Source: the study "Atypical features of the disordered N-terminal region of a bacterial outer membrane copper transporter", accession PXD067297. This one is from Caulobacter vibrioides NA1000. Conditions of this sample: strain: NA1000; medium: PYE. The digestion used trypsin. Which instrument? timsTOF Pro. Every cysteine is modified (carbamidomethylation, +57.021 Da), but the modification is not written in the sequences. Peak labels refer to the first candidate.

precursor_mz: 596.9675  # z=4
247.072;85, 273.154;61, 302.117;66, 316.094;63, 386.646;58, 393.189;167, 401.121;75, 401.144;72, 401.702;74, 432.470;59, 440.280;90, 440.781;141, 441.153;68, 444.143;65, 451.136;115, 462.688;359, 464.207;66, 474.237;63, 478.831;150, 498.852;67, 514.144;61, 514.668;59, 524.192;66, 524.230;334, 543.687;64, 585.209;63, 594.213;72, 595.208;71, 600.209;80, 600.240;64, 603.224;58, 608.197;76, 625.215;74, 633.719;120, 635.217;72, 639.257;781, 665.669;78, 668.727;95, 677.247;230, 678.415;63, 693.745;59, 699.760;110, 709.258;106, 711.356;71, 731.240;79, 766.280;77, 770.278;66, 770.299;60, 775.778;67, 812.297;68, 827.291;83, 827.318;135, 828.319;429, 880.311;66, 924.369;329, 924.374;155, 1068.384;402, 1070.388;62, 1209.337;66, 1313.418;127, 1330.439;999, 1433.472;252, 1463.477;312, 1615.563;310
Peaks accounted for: b12 1330.439, y5 639.257, y8++ 462.688, y4 524.230, b15 1615.563, y3 393.189, y8 924.374, y7 827.318, b12-NH3 1313.418, b4 451.136, b2 247.072, b13++ 731.240, int HGMD 441.153, y6 770.299
Top candidate: DMGM(ox)GNMHHGMDMPGMDMSMR
Probability: 0.35
Could also be: DMGMGNMHHGMDM(ox)PGMDMSMR [0.20]; DMGMGNM(ox)HHGMDMPGMDMSMR [0.20]; DMGMGNMHHGM(ox)DMPGMDMSMR [0.10]
The site of the modification is ambiguous.